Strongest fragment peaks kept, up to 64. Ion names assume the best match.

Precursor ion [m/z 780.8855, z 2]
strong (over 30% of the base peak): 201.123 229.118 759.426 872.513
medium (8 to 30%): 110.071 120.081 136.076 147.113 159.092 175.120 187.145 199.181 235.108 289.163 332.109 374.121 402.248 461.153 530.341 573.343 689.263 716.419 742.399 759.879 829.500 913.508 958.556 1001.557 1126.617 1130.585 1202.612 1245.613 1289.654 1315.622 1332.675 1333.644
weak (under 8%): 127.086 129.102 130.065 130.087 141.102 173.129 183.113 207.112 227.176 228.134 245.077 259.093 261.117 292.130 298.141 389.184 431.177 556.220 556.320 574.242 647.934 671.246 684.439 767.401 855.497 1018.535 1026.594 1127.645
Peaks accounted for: y1 (175.120), y2 (289.163), y3 (402.248), y4 (573.343), y5 (759.426), y6 (872.513), y7 (1001.557), y8 (1130.585), y9 (1245.613), y10 (1332.675), b2 (229.118), b4 (431.177), b6 (689.263), y4-NH3 (556.320), y5-NH3 (742.399), y6-NH3 (855.497), y10-NH3 (1315.622), b3-H2O (298.141), b6-H2O (671.246), a2 (201.123), internal LN (228.134), internal DE (245.077), internal EE (259.093), internal SDE (332.109), internal DEE (374.121), internal SDEE (461.153), Imm-W (159.092)
Candidate: DLSDEEIWK[Carbamyl]LNR
Estimated confidence: fairly confident
Mods: carbamylation on K9
Molecular formula: C67H105N19O24
Calculated monoisotopic mass: 1559.7580 Da
Intensity explained: 63%
Species: Pseudomonas aeruginosa

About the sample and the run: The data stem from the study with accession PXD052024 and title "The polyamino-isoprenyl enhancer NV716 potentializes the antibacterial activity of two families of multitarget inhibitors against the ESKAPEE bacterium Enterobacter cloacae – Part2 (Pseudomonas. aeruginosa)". Organism(s): Pseudomonas aeruginosa BWHPSA046. Experimental condition: strain: PAO1; material: total cell lysate; extract: streptavidin enrichment of desthiobiotin-clicked proteins. Proteins were cut into peptides with trypsin. Measured on Q Exactive Plus. These are deconvoluted peaks, so an ion of higher charge, the precursor included, can appear at its 1+ m/z.